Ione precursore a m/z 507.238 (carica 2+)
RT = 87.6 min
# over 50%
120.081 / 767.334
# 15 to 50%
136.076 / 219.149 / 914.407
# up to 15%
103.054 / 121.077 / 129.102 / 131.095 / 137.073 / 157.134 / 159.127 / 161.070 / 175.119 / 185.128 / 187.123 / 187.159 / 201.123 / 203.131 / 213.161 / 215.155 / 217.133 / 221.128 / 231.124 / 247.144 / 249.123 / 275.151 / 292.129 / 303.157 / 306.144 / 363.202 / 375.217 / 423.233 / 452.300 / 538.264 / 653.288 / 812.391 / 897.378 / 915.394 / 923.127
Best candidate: VFNDDTFR
Estimated confidence: very strong, 99%
Competing matches: -
Modified residues: none
Calculated monoisotopic mass: 1012.4614 Da
Matched intensity: 61%
Backbone bonds with an ion: 6 of 7
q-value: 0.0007
Protein's organism: Physcomitrium patens
Observed mass: 1012.461 Da
Residues whose order the peaks leave open: T6-F7
Matched peaks: 120.081: immonium F, 175.119: y1, 219.149: a2, 221.128: TF-CO internal, 247.144: b2, 249.123: TF internal, 423.233: y3, 538.264: y4, 653.288: y5, 767.334: y6, 897.378: y7-NH3, 914.407: y7

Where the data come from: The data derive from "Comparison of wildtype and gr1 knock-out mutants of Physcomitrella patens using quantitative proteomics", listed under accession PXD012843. Sampled organism(s): Physcomitrium patens. Experimental condition: material: protonema; treatment: high light; time: 1 h; mixed genotypes: wild type background (plastid roGFP2 sensor line) and gr1 knockout. Peptides were generated by digestion with trypsin. Fragment spectra were generated by HCD and measured on Q Exactive.